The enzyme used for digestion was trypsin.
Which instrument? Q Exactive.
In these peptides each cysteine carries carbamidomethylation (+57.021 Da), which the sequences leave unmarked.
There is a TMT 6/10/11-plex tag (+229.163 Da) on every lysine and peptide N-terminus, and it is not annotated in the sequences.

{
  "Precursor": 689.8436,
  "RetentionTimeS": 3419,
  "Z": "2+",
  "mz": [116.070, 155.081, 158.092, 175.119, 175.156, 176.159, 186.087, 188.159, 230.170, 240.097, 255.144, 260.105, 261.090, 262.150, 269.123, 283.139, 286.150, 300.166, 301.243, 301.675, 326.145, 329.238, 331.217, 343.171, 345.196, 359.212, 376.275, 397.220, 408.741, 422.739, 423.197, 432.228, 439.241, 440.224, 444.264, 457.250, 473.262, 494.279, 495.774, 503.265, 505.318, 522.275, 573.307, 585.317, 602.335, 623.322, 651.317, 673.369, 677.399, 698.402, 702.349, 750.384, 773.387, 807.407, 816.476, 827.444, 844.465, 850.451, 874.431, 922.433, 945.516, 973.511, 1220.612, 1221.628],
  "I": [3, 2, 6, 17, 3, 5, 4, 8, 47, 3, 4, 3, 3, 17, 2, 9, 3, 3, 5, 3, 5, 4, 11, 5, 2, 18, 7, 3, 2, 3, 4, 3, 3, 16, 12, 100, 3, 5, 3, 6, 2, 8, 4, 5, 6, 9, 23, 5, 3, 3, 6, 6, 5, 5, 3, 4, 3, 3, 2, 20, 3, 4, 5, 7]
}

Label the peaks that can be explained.
175.119  y1
457.250  y4
359.212  b1
522.275  b2
651.317  b3
750.384  b4
807.407  b5
922.433  b6
158.092  y1-NH3
286.150  y2-NH3
343.171  y3-NH3
439.241  y4-H2O
440.224  y4-NH3
331.217  a1
494.279  a2
623.322  a3
155.081  int. PG
186.087  int. GQ
283.139  int. PGQ
230.170  cleaved tag

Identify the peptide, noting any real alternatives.
1. EYEVGDPGQR 0.99
Probably co-isolated: VDEEATEK/2 at m/z 689.88, with y1 376.275, b2 444.264, y2 505.318, b3 573.307, y4 677.399, b4 702.349, b5 773.387, b6 874.431